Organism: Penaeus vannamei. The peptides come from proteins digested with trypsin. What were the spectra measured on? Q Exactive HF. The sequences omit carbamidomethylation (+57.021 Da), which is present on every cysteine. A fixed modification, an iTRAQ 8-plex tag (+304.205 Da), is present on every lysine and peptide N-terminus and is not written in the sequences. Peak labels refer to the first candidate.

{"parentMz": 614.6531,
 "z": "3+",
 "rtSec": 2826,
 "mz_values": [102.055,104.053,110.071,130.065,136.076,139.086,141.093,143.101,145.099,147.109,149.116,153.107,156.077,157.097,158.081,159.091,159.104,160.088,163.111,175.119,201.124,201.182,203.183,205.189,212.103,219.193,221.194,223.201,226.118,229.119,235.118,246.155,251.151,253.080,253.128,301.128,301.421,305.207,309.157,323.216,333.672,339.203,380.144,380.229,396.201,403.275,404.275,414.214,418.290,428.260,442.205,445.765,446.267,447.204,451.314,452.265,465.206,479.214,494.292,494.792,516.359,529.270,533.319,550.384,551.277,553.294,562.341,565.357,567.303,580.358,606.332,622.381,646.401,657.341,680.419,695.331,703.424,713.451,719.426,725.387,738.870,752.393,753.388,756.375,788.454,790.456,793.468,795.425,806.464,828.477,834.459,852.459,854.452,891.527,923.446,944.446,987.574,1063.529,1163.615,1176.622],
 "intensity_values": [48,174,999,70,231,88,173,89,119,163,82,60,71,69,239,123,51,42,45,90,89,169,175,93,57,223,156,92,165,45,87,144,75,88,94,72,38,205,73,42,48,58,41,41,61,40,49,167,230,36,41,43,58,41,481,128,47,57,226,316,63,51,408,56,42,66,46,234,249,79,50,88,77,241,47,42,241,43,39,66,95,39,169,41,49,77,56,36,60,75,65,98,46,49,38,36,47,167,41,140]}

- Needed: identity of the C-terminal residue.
  Proline (P).

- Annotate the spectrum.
  104.053 -> imm. M, 110.071 -> imm. H, 136.076 -> imm. Y, 235.118 -> y2-H2O, 253.128 -> y2, 333.672 -> y5^2, 418.290 -> b1, 529.270 -> y4, 533.319 -> b2, 646.401 -> b3, 657.341 -> b9^2, 703.424 -> b4, 738.870 -> b10^2, 795.425 -> b11^2, 806.464 -> a5, 834.459 -> b5, 1063.529 -> b7, 1176.622 -> b8

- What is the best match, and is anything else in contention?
  IDLGMNDIHYIHP (firm, 99%)

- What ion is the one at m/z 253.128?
  m/z 253.128, ion y2, the last 2 residues (HP), charge 1+.

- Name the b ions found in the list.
  b1, b2, b3, b4, b5, b7, b8, b9, b10 and b11.

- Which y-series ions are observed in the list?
  y2, y4 and y5.